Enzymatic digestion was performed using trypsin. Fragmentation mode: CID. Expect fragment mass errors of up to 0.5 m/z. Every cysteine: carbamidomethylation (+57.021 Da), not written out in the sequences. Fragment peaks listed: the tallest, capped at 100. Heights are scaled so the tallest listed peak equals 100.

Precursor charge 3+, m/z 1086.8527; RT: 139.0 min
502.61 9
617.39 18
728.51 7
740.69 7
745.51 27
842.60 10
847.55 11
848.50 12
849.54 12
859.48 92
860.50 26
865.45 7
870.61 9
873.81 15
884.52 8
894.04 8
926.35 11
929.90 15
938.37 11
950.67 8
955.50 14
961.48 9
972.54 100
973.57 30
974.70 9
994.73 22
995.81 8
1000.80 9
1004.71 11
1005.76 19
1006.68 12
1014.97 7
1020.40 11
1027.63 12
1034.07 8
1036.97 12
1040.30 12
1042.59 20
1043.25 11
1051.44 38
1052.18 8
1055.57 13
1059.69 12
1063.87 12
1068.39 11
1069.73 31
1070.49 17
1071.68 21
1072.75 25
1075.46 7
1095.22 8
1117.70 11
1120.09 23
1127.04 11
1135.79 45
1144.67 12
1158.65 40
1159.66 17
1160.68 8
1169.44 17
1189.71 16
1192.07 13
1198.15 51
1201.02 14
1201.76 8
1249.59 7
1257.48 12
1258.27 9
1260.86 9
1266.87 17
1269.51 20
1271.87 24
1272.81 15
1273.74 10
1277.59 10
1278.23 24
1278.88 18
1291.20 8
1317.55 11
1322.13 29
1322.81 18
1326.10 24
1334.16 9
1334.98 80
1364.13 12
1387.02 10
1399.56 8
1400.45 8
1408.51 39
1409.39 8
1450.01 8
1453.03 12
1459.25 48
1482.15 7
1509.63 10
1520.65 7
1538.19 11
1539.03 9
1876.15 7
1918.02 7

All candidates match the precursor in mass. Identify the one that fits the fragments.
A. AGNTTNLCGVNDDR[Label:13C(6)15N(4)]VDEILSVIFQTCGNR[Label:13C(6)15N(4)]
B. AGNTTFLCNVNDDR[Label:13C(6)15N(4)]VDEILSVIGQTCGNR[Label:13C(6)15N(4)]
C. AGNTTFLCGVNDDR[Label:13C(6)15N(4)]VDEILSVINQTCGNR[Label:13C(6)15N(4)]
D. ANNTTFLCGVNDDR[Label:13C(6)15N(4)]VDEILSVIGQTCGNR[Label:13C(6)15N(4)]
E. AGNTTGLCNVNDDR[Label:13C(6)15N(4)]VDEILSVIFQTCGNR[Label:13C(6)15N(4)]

C; AGNTTFLCGVNDDR[Label:13C(6)15N(4)]VDEILSVINQTCGNR[Label:13C(6)15N(4)]. The b and y ions that match come to 10 for A, 12 for B, 21 for C, 11 for D and 12 for E.

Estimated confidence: 0.99
Ions assigned: y(5) 617.39, y(6) 745.51, y(7) 859.48, y(8) 972.54, y(9) 1071.68, y(10) 1158.65, y(11) 1271.87, y(20)++ 1169.44, y(22)++ 1277.59, y(23)++ 1334.16, b(8) 865.45, b(16)++ 873.81, b(18)++ 994.73, b(19)++ 1051.44, b(22)++ 1201.02, y(6)-NH3 728.51, y(16)-H2O 1876.15, b(8)-H2O 847.55, b(8)-NH3 848.50, b(11)-H2O 1117.70, y(7) isotope 860.50, y(8) isotope 973.57, y(10) isotope 1159.66, y(11) isotope 1272.81